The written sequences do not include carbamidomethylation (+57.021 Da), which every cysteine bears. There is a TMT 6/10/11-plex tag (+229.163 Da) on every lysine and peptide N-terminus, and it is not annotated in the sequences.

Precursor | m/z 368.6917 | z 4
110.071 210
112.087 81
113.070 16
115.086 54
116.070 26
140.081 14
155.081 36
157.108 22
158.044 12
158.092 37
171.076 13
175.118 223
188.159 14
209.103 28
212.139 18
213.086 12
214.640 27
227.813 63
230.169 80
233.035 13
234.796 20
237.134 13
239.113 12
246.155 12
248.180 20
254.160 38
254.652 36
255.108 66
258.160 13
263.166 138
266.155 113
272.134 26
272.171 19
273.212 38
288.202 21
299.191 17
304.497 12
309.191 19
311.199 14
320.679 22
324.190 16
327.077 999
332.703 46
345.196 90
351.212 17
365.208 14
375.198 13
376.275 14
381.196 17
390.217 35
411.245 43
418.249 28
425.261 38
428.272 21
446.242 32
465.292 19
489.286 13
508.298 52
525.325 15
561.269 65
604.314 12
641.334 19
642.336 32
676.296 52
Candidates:
* N(+0.98)TDDDRPPRR: 99%
Formula: C56[13C]4H99N20[15N]O22
Precursor mass error: -0.1 ppm
Intensity explained: 39%
Bond coverage: 8 of 9
Species: Homo sapiens
Identified fragments: y1 = 175.118; y4^2 = 263.166; y6^3 = 266.155; b1 = 345.196; imm R-NH3 = 112.087; whole tag = 230.169; b3 = 561.269; y5^3 = 227.813; y4-NH3 = 508.298; b4 = 676.296; y5-NH3^2 = 332.703; y3-NH3 = 411.245; y1-NH3 = 158.092; y4-NH3^2 = 254.652; y6-NH3^2 = 390.217; b2 = 446.242; a2 = 418.249; y3^2 = 214.640; y1-H2O = 157.108; y3 = 428.272; int. RPP = 351.212; y4 = 525.325; y7^3 = 304.497

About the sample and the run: The sample under study is from Homo sapiens. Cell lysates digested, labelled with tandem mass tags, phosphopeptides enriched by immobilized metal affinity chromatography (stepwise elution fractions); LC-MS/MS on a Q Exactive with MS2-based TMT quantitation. Sample conditions: strain: MIA PaCa-2; material: cells. Digestion was done with trypsin. Source instrument: Q Exactive.